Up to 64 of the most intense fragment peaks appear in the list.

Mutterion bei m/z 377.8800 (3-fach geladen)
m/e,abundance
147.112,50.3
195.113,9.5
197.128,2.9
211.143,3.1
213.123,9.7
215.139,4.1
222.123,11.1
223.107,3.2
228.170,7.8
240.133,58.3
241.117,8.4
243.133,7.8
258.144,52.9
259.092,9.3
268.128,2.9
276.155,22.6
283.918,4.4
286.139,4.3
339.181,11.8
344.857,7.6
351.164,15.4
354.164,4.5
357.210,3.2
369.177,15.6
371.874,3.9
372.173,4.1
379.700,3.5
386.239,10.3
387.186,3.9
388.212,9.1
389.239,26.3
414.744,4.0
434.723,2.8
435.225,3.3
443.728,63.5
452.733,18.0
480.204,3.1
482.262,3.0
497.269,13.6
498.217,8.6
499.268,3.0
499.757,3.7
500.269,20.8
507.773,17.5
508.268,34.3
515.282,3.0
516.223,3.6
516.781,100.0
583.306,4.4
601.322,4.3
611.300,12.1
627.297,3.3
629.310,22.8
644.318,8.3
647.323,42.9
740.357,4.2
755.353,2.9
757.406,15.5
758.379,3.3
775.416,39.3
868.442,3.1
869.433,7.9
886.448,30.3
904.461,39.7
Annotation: 147.112 is y1, 211.143 is b2-NH3, 215.139 is internal EL-CO, 228.170 is b2, 243.133 is internal EL, 258.144 is y2-H2O, 259.092 is internal EE, 276.155 is y2, 344.857 is y8+++, 354.164 is internal EEL-H2O, 357.210 is b3, 369.177 is internal EKE-H2O, 371.874 is p-H2O+++, 372.173 is internal EEL, 379.700 is y6-NH3++, 386.239 is internal KEK, 387.186 is internal EKE, 388.212 is y6++, 389.239 is y3, 443.728 is y7-H2O++, 452.733 is y7++, 500.269 is y4-H2O, 507.773 is y8-H2O++, 508.268 is y8-NH3++, 515.282 is internal KEKE, 516.781 is y8++, 629.310 is y5-H2O, 647.323 is y5, 757.406 is y6-H2O, 775.416 is y6, 886.448 is y7-H2O, 904.461 is y7
Putative IDs:
- VKEKEELEK (high)
Mods: none
Calculated mass: 1130.6183 Da
Mass error: -0.1 ppm
Intensity explained: 74%
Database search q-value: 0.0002
Residues whose order the peaks leave open: none

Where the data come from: The sample was obtained from Rattus norvegicus. Recorded for this sample: material: beta cell line (insulinoma cells); extract: anti-FLAG co-immunoprecipitate, on-bead tryptic digest. Digestion was done with trypsin. Note that the data were acquired on Q Exactive with HCD fragmentation.